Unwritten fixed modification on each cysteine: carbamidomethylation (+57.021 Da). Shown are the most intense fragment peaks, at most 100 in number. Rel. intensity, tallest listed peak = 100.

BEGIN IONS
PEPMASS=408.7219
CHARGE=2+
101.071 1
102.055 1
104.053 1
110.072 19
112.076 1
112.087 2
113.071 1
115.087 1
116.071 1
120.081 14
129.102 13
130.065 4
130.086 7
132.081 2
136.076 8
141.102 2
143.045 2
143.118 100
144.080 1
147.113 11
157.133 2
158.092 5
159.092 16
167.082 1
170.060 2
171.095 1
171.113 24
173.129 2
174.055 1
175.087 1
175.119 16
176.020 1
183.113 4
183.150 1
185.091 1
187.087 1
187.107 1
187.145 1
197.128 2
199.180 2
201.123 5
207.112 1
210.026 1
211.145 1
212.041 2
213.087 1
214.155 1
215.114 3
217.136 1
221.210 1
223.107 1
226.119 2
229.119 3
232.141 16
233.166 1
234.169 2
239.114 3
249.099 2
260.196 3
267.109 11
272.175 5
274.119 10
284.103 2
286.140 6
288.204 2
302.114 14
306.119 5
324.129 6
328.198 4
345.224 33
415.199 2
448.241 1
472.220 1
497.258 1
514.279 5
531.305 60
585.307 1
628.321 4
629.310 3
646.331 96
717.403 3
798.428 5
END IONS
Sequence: IGDWIGR
Estimated confidence: 95%
Could also be: none
Error: +0.3 ppm; Matched intensity: 69%; Cleavages seen: 5 of 6; Measured neutral mass: 815.429 Da; Order taken from the database: I1-G2
Assignments: 143.118 = a2; 646.331 = y5; 531.305 = y4; 345.224 = y3; 171.113 = b2; 175.119 = y1; 232.141 = y2; 159.092 = Imm-W; 302.114 = internal DW; 274.119 = internal DW-CO; 286.140 = b3; 514.279 = y4-NH3; 158.092 = y1-NH3; 328.198 = y3-NH3; 628.321 = y5-H2O; 215.114 = y2-NH3; 629.310 = y5-NH3; 112.087 = Imm-R-NH3; 415.199 = internal DWI; 585.307 = b5; 472.220 = b4

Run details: The sample was digested using trypsin. The peak lists were processed by MaxQuant, which moves fragments of known charge to their 1+ m/z.